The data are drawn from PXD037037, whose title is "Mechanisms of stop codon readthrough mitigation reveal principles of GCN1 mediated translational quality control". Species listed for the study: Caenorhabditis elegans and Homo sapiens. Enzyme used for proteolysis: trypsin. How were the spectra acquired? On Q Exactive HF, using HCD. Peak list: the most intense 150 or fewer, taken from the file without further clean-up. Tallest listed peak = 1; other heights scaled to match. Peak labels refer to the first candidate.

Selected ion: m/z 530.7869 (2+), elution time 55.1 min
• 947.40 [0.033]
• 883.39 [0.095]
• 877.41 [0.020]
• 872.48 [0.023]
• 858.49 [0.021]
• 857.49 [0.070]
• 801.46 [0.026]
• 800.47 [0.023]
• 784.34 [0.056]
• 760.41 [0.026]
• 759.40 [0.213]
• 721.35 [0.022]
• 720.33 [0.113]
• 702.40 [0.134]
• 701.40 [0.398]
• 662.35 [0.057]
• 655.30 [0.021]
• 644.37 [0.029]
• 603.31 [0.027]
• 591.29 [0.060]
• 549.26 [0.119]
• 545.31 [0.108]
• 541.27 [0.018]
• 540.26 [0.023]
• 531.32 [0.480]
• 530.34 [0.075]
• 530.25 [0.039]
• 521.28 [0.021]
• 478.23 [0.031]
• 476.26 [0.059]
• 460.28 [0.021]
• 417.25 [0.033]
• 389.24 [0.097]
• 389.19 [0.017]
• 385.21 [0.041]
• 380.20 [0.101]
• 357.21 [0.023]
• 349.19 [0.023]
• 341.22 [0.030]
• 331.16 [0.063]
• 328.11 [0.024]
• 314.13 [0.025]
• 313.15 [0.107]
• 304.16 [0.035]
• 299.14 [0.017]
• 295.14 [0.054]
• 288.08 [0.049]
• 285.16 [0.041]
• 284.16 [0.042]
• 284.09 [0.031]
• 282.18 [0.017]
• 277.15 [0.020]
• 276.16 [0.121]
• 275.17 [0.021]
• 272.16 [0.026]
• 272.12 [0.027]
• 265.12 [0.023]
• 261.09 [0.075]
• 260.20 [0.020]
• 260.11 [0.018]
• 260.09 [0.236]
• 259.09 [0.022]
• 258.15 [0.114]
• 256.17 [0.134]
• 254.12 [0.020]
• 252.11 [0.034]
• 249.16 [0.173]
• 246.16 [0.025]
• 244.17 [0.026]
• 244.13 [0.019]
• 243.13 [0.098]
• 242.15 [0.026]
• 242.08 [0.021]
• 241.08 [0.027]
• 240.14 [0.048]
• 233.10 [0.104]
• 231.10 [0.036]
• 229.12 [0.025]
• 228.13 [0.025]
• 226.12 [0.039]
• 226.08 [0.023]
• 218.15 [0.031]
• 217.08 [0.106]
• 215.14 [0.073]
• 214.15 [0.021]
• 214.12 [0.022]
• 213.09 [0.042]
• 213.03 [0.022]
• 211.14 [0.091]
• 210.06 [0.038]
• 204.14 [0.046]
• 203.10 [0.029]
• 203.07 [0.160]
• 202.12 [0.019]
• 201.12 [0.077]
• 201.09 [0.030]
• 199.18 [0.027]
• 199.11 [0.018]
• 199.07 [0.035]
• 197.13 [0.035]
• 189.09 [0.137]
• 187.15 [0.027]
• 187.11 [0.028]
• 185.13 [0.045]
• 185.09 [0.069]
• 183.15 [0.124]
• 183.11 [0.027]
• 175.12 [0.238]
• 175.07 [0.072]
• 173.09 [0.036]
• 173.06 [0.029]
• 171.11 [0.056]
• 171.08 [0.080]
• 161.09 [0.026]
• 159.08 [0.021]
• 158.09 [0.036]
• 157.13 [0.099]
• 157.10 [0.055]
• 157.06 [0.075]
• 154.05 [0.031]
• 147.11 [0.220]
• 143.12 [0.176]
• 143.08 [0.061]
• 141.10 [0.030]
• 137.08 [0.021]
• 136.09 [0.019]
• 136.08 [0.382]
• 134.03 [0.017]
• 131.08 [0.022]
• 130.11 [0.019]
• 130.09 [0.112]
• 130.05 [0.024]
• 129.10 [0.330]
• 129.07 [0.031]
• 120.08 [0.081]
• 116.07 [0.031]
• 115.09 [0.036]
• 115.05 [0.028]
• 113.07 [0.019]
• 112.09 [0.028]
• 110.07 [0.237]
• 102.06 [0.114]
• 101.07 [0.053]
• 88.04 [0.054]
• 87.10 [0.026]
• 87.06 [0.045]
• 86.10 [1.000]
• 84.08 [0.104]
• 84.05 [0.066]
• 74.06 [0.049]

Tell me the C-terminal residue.
R, that is, arginine.

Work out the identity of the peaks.
175.12: y1 +R
349.19: y3 +SS
478.23: y4 +E
549.26: y5 +A
662.35: y6 +L
759.40: y7 +P
380.20: y7++
872.48: y8 +L
189.09: b2 +ST
158.09: y1-NH3
171.08: b2-H2O
284.16: b3-H2O
161.09: a2
74.06: imm(T)
84.05: imm(E-H2O)
86.10: imm(L/I)
102.06: imm(E)
112.09: imm(R-NH3)
87.10: imm(L/I) isotope
760.41: y7 isotope

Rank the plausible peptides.
STLPLAESSR
Match probability: 99%

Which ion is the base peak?
It is imm(L/I) at m/z 86.10: the immonium ion of leucine or isoleucine.

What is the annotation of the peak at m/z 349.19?
The peak at m/z 349.19 is the ion y3, which here means the last 3 residues (SSR), charge 1+.

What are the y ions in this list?
y1, y3, y4, y5, y6, y7 and y8.

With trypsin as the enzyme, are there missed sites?
None present.